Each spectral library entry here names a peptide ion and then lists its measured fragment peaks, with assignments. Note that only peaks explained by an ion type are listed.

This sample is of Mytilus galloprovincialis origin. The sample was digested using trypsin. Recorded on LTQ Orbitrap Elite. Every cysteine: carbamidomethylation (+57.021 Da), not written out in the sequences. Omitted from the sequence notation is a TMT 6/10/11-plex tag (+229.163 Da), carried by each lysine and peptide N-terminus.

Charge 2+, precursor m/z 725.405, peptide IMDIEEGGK
-----
230.170 | 100 <cleaved tag>
315.259 | 31 <a1>
343.253 | 20 <b1>
376.275 | 19 <y1>
474.295 | 7 <b2>
589.321 | 54 <b3>
619.359 | 16 <y4>
702.403 | 15 <b4>
748.402 | 14 <y5>
831.449 | 24 <b5>
861.482 | 17 <y6>
1107.558 | 36 <y8>
-----
Probability correct: 0.99

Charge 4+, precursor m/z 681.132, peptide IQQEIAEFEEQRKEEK
-----
120.081 | 20 <immonium F>
230.170 | 95 <cleaved tag>
315.259 | 27 <a1>
343.255 | 25 <b1>
376.274 | 22 <y1>
471.312 | 38 <b2>
599.371 | 39 <b3>
728.417 | 100 <b4>
841.499 | 36 <b5>
912.528 | 35 <b6>
1041.577 | 33 <b7>
1404.820 | 23 <y7>
-----
Probability correct: 0.99

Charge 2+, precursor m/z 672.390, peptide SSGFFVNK
-----
120.081 | 5 <immonium F>
230.170 | 100 <cleaved tag>
376.276 | 18 <y1>
473.290 | 5 <y2-NH3>
490.319 | 31 <y2>
580.329 | 29 <a4>
589.386 | 28 <y3>
608.324 | 31 <b4>
727.400 | 19 <a5>
736.455 | 27 <y4>
755.392 | 52 <b5>
826.465 | 5 <a6>
854.460 | 22 <b6>
968.507 | 5 <b7>
-----
Probability correct: 0.95

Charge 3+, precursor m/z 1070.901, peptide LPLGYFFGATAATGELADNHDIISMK
-----
110.071 | 25 <immonium H>
120.080 | 54 <immonium F>
136.075 | 17 <immonium Y>
230.170 | 97 <cleaved tag>
253.093 | 13 <internal HD>
315.258 | 33 <a1>
343.253 | 53 <b1>
376.275 | 18 <y1>
507.316 | 16 <y2>
553.389 | 10 <b3>
594.347 | 94 <y3>
610.413 | 26 <b4>
707.429 | 58 <y4>
745.479 | 16 <a5>
773.473 | 76 <b5>
820.513 | 58 <y5>
920.543 | 100 <b6>
935.541 | 71 <y6>
1067.611 | 27 <b7>
1124.631 | 27 <b8>
1195.660 | 20 <b9>
1296.716 | 26 <b10>
1301.670 | 12 <y9>
1372.698 | 20 <y10>
-----
Probability correct: 0.99